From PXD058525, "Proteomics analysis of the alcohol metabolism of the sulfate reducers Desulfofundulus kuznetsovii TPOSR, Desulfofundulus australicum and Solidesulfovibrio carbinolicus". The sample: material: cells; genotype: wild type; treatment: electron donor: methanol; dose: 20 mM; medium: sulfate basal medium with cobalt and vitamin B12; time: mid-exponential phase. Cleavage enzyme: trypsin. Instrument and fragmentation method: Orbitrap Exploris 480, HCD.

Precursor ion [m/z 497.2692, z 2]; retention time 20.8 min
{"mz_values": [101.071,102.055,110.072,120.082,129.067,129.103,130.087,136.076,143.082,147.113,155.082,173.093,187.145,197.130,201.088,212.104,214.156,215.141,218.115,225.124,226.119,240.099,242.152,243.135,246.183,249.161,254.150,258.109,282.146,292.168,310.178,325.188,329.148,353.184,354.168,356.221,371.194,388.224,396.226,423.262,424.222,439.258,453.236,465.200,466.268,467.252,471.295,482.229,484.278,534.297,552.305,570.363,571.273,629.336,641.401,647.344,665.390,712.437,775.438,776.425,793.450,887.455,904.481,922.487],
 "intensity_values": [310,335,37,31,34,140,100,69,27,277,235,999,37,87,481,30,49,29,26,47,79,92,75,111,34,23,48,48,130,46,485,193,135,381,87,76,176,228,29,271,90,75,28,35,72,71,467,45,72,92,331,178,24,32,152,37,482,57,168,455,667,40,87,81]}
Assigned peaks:
147.113 → y(1)
310.178 → y(2)
423.262 → y(3)
552.305 → y(4)
665.390 → y(5)
793.450 → y(6)
922.487 → y(7)
201.088 → b(2)
329.148 → b(3)
571.273 → b(5)
129.103 → y(1)-H2O
130.087 → y(1)-NH3
292.168 → y(2)-H2O
534.297 → y(4)-H2O
775.438 → y(6)-H2O
776.425 → y(6)-NH3
388.224 → y(6)-H2O++
904.481 → y(7)-H2O
453.236 → y(7)-NH3++
424.222 → b(4)-H2O
173.093 → a(2)
214.156 → internal QL-CO
215.141 → internal LE-CO
225.124 → internal LE-H2O
240.099 → internal EQ-H2O
242.152 → internal QL
243.135 → internal LE
258.109 → internal EQ
353.184 → internal EQL-H2O
356.221 → internal LEI
371.194 → internal EQL
484.278 → internal QLEI
101.071 → Q immonium
102.055 → E immonium
136.076 → Y immonium
Candidate: AEQLEIYK
Posterior probability: 99%
PTMs: none; Explained intensity: 76%; Bonds covered: 7 of 7; Protein match: Desulfoferrodoxin (C3Y92_07990, A0A4P6HKW4); Observed mass: 992.524 Da